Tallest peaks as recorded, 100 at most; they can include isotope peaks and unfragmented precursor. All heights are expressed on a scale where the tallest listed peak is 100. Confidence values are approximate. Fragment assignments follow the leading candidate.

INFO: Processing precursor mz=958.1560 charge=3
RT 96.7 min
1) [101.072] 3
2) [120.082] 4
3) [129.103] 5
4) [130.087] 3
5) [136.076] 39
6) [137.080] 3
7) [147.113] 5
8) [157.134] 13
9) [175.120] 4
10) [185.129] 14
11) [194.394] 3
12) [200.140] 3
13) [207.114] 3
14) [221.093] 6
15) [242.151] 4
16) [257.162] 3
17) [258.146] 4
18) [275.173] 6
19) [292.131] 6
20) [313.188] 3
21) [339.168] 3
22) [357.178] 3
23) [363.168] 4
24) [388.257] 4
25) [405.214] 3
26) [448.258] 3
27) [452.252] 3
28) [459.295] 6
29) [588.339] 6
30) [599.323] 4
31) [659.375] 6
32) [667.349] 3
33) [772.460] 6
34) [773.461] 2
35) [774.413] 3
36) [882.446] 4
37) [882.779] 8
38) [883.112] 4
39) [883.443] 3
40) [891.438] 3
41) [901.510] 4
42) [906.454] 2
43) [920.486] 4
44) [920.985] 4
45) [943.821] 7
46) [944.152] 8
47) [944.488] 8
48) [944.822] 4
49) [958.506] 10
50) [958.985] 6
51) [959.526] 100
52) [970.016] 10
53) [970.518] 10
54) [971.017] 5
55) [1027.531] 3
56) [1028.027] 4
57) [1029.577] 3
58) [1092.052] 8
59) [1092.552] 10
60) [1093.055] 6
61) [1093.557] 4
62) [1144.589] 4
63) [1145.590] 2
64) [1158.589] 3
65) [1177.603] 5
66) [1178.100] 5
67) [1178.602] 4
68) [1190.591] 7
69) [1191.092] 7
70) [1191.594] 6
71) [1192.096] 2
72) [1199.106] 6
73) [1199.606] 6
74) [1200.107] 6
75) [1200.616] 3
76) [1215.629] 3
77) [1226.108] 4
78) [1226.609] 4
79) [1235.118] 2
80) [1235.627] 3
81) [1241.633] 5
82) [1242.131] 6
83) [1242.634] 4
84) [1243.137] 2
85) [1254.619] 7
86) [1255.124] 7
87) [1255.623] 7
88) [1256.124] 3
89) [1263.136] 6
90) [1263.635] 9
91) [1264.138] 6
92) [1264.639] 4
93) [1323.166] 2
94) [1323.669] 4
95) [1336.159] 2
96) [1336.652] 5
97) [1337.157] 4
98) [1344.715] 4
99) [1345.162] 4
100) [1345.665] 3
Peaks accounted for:
y1 147.11
y2 275.17
y3 388.26
y4 459.30
y5 588.34
y6 659.38
y7 772.46
y8 901.51
y10 1144.59
y11 1215.63
y16^2 920.49
y17^2 970.02
y18^2 1027.53
y19^2 1092.05
y21^2 1199.11
y23^2 1263.14
b2 185.13
b4 405.21
y1-H2O 129.10
y1-NH3 130.09
y2-H2O 257.16
y2-NH3 258.15
y21-NH3^2 1190.59
y22-NH3^2 1226.11
y23-NH3^2 1254.62
y24-NH3^2 1336.16
a2 157.13
internal YG 221.09
internal LQ 242.15
internal AYG 292.13
internal ALQ 313.19
internal AYGA 363.17
imm. Q 101.07
imm. Y 136.08
imm. Y+i 137.08
y7+i 773.46
y16^2+i 920.99
y17^2+i 970.52
y17^2+2i 971.02
y18^2+i 1028.03
y19^2+i 1092.55
y19^2+2i 1093.06
y19^2+3i 1093.56
y10+i 1145.59
y21-NH3^2+i 1191.09
y21-NH3^2+2i 1191.59
y21-NH3^2+3i 1192.10
y21^2+i 1199.61
y21^2+2i 1200.11
y21^2+3i 1200.62
y22-NH3^2+i 1226.61
y23-NH3^2+i 1255.12
y23-NH3^2+2i 1255.62
y23-NH3^2+3i 1256.12
y23^2+i 1263.64
y23^2+2i 1264.14
y23^2+3i 1264.64
y24-NH3^2+i 1336.65
y24-NH3^2+2i 1337.16
Best candidate: LAYGAGR[Deamidated]EDVRPEEIADQELAEALQK
Estimated probability: 0.99
Elemental formula: C123H198N34O45 | Calculated monoisotopic mass: 2871.4250 Da

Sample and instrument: The sample derives from Homo sapiens. Conditions of this sample: material: saliva; clinical group: healthy; fraction: 4. enzyme=trypsin. The fragmentation method was HCD.